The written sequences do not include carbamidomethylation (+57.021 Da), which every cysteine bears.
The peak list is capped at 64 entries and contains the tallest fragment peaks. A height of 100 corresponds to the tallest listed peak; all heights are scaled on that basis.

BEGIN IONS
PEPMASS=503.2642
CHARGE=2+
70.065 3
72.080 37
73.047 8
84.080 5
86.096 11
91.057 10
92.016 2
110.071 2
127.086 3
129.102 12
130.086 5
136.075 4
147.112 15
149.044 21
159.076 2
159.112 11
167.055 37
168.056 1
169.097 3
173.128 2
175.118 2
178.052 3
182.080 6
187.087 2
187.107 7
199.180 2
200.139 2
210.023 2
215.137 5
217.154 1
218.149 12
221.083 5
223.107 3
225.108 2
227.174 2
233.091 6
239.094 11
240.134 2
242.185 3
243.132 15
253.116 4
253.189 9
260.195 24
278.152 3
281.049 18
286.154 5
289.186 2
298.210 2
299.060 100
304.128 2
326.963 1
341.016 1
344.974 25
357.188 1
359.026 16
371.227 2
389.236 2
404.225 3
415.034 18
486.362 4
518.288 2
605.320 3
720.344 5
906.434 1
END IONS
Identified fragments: y1+ = 147.112, y2+ = 218.149, y3+ = 289.186, y6+ = 518.288, y7+ = 605.320, y8+ = 720.344, b2+ = 187.107, y1-H2O+ = 129.102, y1-NH3+ = 130.086, y2-H2O+ = 200.139, b2-H2O+ = 169.097, a2+ = 159.112, imm. V = 72.080, imm. K-NH3 = 84.080
ID: VSVDSASAAAK
Confidence in the match: strong
Mods: none
Formula: C41H72N12O17
Theoretical neutral mass: 1004.5138 Da
Mass error: +0.0 ppm
Backbone bonds with an ion: 7 of 10
Organism: Mus musculus
Precursor neutral mass: 1004.514 Da
Peptide ends: one end was not made by the enzyme

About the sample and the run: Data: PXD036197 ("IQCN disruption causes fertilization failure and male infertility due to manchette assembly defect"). The sample is from Mus musculus. Experimental condition: strain: C57BL/6J; material: testis; time: 8 weeks of age; extract: calmodulin immunoprecipitation eluate. Digested with trypsin. Instrument of acquisition: Q Exactive HF. Fragments with a clear isotope pattern were recalculated as singly charged ions.